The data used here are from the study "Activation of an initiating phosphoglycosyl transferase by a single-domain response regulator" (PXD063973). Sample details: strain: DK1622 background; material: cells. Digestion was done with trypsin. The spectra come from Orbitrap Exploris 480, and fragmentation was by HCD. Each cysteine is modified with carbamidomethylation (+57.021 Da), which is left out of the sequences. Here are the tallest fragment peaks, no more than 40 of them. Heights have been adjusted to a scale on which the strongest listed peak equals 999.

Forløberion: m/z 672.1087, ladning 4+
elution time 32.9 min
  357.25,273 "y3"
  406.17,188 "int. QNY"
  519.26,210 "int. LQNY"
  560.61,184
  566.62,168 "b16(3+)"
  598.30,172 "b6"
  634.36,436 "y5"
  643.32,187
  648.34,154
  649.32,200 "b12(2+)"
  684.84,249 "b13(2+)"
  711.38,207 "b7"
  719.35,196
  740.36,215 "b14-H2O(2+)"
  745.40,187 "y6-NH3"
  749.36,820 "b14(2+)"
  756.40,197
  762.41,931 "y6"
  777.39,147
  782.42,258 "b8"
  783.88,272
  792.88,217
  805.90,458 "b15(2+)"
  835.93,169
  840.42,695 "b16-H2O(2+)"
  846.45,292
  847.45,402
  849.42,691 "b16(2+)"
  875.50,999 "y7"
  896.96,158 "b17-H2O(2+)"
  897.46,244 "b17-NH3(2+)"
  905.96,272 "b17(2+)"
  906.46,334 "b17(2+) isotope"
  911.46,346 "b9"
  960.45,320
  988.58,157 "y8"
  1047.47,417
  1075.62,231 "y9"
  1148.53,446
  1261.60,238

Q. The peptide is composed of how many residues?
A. Residue count: 24.

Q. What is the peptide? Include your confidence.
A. TGGRPELAEKEEAEISILQNYLPK (near certain, 99%)